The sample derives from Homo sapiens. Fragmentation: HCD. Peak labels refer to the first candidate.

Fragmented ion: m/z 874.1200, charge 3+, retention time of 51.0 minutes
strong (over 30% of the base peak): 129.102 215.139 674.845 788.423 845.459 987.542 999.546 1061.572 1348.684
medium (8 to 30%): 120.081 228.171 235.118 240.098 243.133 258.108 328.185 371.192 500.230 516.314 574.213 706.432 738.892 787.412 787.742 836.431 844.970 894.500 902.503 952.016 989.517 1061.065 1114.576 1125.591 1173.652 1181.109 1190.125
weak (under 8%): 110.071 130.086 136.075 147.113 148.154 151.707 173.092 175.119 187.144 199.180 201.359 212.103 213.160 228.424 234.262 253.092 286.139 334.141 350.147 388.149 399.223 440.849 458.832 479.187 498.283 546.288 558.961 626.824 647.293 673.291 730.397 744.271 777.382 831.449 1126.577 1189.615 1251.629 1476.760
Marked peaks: {"175.119": "y1", "516.314": "y4", "730.397": "y6", "831.449": "y7", "902.503": "y8", "999.546": "y9", "1114.576": "y10", "1251.629": "y11", "1348.684": "y12", "674.845": "y12++", "1476.760": "y13", "738.892": "y13++", "788.423": "y14++", "844.970": "y15++", "894.500": "y16++", "952.016": "y17++", "987.542": "y18++", "1061.065": "y19++", "1125.591": "y20++", "1189.615": "y21++", "836.431": "y22+++", "243.133": "b2", "371.192": "b3", "500.230": "b4", "647.293": "b5", "1181.109": "y21-NH3++", "1126.577": "b10-H2O", "215.139": "a2", "173.092": "int. AT", "213.160": "int. VI", "228.171": "int. VK", "235.118": "int. PH", "240.098": "int. EQ-H2O", "253.092": "int. HD", "258.108": "int. EQ", "286.139": "int. ADV", "328.185": "int. DVI", "334.141": "int. FAD", "350.147": "int. PHD", "399.223": "int. ADVI", "110.071": "imm H", "120.081": "imm F", "1061.572": "y19++ isotope"}
Proposed peptide: LEQEFADVIVKPHDPATVDEVLR (0.99)
PTMs: none; Monoisotopic mass: 2619.3544 Da; Intensity explained: 75%; Backbone bonds with an ion: 19 of 22; Order not fixed by the main ion series: V18-D19, E20-L22